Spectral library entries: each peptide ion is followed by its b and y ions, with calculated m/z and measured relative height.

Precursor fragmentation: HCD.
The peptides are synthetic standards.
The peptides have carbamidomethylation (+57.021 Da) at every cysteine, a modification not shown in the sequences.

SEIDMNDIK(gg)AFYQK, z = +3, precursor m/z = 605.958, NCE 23
147.113;0.03 (y1)
217.082;0.48 (b2)
275.171;0.03 (y2)
330.166;0.05 (b3)
438.235;0.06 (y3)
445.193;0.02 (b4)
449.743;0.10 (y6^2)
506.285;0.04 (y7^2)
563.798;0.02 (y8^2)
576.233;0.01 (b5)
580.766;0.01 (b9^2)
585.303;0.08 (y4)
620.820;0.06 (y9^2)
656.340;0.18 (y5)
686.340;0.12 (y10^2)
743.853;0.42 (y11^2)
800.395;1.00 (y12^2)
805.303;0.06 (b7)
864.917;0.03 (y13^2)
898.478;0.12 (y6)
918.387;0.02 (b8)
1011.562;0.02 (y7)
1126.589;0.02 (y8)
1240.632;0.01 (y9)

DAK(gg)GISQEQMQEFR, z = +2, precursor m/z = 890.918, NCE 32
175.119;0.06 (y1)
322.187;0.18 (y2)
429.209;0.44 (b3)
451.230;0.09 (y3)
486.231;0.10 (b4)
579.289;0.13 (y4)
599.315;0.09 (b5)
686.347;0.02 (b6)
710.329;0.11 (y5)
797.886;0.06 (y12^2)
838.388;0.17 (y6)
967.430;0.25 (y7)
1095.489;0.17 (y8)
1182.521;1.00 (y9)
1295.605;0.17 (y10)
1352.626;0.91 (y11)

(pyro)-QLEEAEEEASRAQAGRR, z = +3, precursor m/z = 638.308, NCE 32
175.119;0.55 (y1)
225.123;0.40 (b2)
354.166;0.45 (b3)
407.741;0.04 (y7^2)
451.257;0.15 (y8^2)
483.209;0.32 (b4)
486.776;0.38 (y9^2)
551.297;0.38 (y10^2)
554.246;0.12 (b5)
615.819;0.65 (y11^2)
680.340;0.92 (y12^2)
715.858;1.00 (y13^2)
780.380;0.42 (y14^2)
844.901;0.13 (y15^2)
869.903;0.08 (b16^2)
901.443;0.18 (y16^2)

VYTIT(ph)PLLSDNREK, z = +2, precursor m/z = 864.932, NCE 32
147.113;0.05 (y1)
263.139;0.24 (b2)
364.187;0.27 (b3)
536.293;0.19 (y9^2)
546.299;0.23 (y4)
661.326;0.05 (y5)
733.866;0.06 (y12^2)
748.358;0.31 (y6)
815.398;0.11 (y13^2)
861.442;0.22 (y7)
974.527;0.11 (y8)
1071.579;1.00 (y9)

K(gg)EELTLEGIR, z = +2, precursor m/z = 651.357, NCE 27
175.119;0.11 (y1)
288.203;0.03 (y2)
294.179;0.01 (y5^2)
345.224;0.24 (y3)
372.188;0.32 (b2)
474.267;0.19 (y4)
501.230;0.21 (b3)
587.351;0.21 (y5)
614.314;0.20 (b4)
688.399;0.49 (y6)
715.362;0.12 (b5)
801.483;0.44 (y7)
930.525;1.00 (y8)
957.489;0.11 (b7)
1014.510;0.01 (b8)
1059.568;0.30 (y9)
1127.594;0.06 (b9)